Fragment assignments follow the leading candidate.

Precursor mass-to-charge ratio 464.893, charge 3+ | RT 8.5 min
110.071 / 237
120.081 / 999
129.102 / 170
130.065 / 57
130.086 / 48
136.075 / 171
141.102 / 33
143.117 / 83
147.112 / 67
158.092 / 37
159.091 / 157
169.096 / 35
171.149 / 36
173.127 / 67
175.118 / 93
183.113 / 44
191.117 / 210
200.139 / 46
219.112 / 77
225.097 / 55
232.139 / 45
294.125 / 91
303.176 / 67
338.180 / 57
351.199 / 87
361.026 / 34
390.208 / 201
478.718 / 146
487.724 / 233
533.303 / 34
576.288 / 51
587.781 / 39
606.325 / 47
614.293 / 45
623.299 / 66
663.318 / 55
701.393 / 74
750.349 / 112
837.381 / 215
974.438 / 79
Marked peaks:
175.118  y1 +R
232.139  y2 +G
303.176  y3 +A
390.208  y4 +S
576.288  y5 +W
663.318  y6 +S
750.349  y7 +S
837.381  y8 +S
974.438  y9 +H
487.724  y9²⁺
587.781  y11²⁺ +TV
623.299  y12²⁺ +A
219.112  b2 +FA
158.092  y1-NH3
478.718  y9-H2O²⁺
614.293  y12-H2O²⁺
191.117  a2
225.097  internal-HS
338.180  internal-TVH
110.071  imm H
120.081  imm F
159.091  imm W
Top candidate: FATVHSSSWSAGR (0.99)
Formula: C61H89N19O19
Backbone bonds with an ion: 11 of 12
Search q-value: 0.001
Source protein: Transmembrane protein (DDB_G0268892, Q55EH9)
Observed mass: 1391.657 Da
Order taken from the database: T3-V4

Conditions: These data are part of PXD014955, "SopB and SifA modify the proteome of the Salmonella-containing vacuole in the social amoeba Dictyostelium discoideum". Species in the dataset: Dictyostelium discoideum and Salmonella enterica subsp. enterica serovar Typhimurium str. 14028S. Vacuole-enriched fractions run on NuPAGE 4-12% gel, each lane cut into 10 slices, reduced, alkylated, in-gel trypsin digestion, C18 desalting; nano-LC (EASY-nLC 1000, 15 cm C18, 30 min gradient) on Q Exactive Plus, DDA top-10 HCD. The sample: fraction: gel slice 6. Digestion enzyme: trypsin. Frag. method: HCD.